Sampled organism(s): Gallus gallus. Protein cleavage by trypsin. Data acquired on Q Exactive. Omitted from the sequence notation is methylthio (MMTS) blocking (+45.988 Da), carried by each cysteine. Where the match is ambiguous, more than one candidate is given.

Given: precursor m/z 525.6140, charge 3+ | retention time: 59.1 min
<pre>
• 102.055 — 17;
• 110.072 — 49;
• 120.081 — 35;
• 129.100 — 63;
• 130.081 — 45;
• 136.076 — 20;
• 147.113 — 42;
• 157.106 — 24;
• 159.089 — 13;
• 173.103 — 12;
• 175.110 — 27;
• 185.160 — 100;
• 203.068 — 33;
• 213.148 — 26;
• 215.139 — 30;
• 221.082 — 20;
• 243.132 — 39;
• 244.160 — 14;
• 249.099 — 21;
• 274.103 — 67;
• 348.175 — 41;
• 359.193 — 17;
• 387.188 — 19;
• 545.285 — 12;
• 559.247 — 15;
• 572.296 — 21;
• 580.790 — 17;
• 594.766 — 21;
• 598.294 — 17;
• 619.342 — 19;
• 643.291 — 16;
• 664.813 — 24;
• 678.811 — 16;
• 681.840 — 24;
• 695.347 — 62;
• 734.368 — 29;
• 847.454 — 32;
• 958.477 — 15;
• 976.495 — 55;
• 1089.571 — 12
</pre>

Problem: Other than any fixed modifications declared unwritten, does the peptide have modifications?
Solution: No.

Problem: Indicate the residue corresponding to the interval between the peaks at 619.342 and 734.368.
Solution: Delta = 115.026; match: aspartate (D) (residue mass 115.027).

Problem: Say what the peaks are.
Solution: 102.055 [immonium E] | 147.113 [y1] | 274.103 [int SDA] | 387.188 [int LSDA] | 572.296 [y10-NH3^2+] | 619.342 [y5] | 681.840 [y12^2+] | 734.368 [y6] | 847.454 [y7] | 958.477 [y8-H2O] | 976.495 [y8] | 1089.571 [y9]

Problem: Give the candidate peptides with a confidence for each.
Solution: VLSDAIEIDKENTK
Confidence in the match: 99%

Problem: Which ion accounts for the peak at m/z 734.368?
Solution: It is y6 at m/z 734.368: the last 6 residues (DKENTK), charge 1+.

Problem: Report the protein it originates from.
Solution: Pre-mRNA-processing factor 39 (FAM179B, A0A3Q2U6Y4), residues 527 to 540.

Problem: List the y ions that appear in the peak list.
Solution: y1, y5, y6, y7, y8, y9 and y12.